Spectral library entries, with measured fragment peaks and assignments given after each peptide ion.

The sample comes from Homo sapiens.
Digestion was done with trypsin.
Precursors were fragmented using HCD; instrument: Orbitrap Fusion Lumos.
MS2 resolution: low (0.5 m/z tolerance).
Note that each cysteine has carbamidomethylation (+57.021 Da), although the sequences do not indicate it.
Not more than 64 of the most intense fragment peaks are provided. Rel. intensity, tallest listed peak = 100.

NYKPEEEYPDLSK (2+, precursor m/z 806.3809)
136.13 (9) Imm-Y
147.14 (5) y1
213.16 (5)
216.16 (2) y2-18
227.16 (3)
233.20 (5)
234.20 (10) y2
250.17 (48) a2
251.11 (4)
278.13 (13) b2
292.19 (9)
302.22 (10)
326.20 (4)
344.15 (2)
347.22 (9) y3
356.14 (4)
371.16 (3)
372.17 (4)
388.23 (3) b3-18
389.19 (7) b3-17
406.16 (3) b3
413.23 (2)
462.30 (2) y4
485.18 (6) b4-18
541.29 (3) y5-18
559.30 (33) y5
560.31 (7) y5 iso1
603.72 (4)
620.22 (3)
648.28 (9)
649.26 (2)
659.43 (4)
668.02 (21) y11(2+)
722.35 (10) y6
723.33 (3) y6 iso1
754.53 (3)
768.97 (2)
776.30 (3)
797.88 (8)
851.40 (5) y7
860.29 (6)
861.36 (2)
890.38 (3) b7
945.46 (2)
973.35 (5)
974.50 (4)
980.42 (6) y8
981.45 (3) y8 iso1
988.47 (3)
1024.51 (2)
1053.39 (5) b8
1054.38 (2) b8 iso1
1060.46 (3)
1088.76 (10)
1109.52 (5) y9
1110.50 (3) y9 iso1
1188.53 (7) y10-18
1189.54 (4)
1206.55 (100) y10
1207.58 (59) y10 iso1
1265.50 (5) b10
1266.46 (3) b10 iso1
1334.60 (7) y11
1335.60 (4) y11 iso1
P(correct): 99%

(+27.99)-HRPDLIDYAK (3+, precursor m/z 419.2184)
120.13 (100)
129.13 (46) y1-18
130.06 (41)
136.07 (58) Imm-Y
147.09 (44) y1
149.00 (18)
158.95 (14)
166.03 (10) b1
175.10 (21)
185.13 (9)
199.12 (11)
201.11 (12) y2-17 or b3-18(2+)
207.09 (10)
216.01 (17)
218.13 (26) y2
219.20 (50)
220.14 (13)
225.16 (9)
226.12 (11)
227.04 (10)
244.27 (9)
247.16 (16)
250.99 (9)
253.65 (13)
259.15 (13)
267.69 (72) b4(2+)
268.89 (15)
279.17 (12)
294.18 (9) a2
303.06 (11)
321.96 (18) b2
324.29 (9) b5(2+)
326.31 (10)
333.12 (32)
343.16 (10)
350.19 (11)
373.62 (9)
380.98 (22) y3 or b6(2+)
392.17 (9)
402.21 (13)
429.44 (14)
438.40 (24) b7(2+)
448.06 (21)
449.02 (11)
462.15 (26)
496.25 (39) y4
498.51 (12)
534.26 (60) b4
535.27 (32)
559.05 (12)
572.86 (17)
591.22 (69)
592.18 (36)
595.31 (18)
609.42 (15) y5
619.24 (10)
647.25 (49) b5
648.28 (20) b5 iso1
690.28 (18)
691.19 (12)
710.33 (10)
724.49 (11)
875.30 (30) b7
876.32 (15) b7 iso1
P(correct): 85%